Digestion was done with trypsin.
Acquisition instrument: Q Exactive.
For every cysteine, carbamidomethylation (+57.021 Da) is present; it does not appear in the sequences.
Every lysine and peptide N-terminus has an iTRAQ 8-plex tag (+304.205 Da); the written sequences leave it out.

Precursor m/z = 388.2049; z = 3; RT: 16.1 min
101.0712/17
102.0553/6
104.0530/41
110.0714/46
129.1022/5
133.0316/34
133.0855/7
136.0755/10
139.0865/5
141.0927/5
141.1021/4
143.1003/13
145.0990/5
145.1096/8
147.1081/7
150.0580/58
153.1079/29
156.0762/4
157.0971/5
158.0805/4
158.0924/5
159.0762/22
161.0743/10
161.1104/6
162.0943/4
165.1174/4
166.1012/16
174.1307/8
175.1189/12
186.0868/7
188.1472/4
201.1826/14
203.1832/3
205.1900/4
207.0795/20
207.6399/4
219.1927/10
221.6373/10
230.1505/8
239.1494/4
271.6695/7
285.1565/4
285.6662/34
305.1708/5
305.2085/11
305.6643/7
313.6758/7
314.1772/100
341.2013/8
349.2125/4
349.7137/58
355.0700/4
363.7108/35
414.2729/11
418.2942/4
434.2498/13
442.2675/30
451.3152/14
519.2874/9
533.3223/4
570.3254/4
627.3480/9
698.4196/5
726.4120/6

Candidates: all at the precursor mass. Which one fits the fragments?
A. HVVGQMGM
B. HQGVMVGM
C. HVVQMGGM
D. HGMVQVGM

B fits best. Totals of matched b and y ions: 5 for A, 10 for B, 4 for C and 4 for D.

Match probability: 0.95
Annotation: Q immonium (101.0712) | M immonium (104.0530) | H immonium (110.0714) | internal GV-CO (129.1022) | y1 (150.0580) | internal GV (157.0971) | internal QG-CO (158.0924) | internal QG (186.0868) | y2 (207.0795) | b1(2+) (221.6373) | b2(2+) (285.6662) | b3-H2O(2+) (305.1708) | intact tag (305.2085) | b3-NH3(2+) (305.6643) | b3(2+) (314.1772) | b4(2+) (363.7108) | a1 (414.2729) | b1 (442.2675) | b2 (570.3254) | b3 (627.3480) | a4 (698.4196) | b4 (726.4120)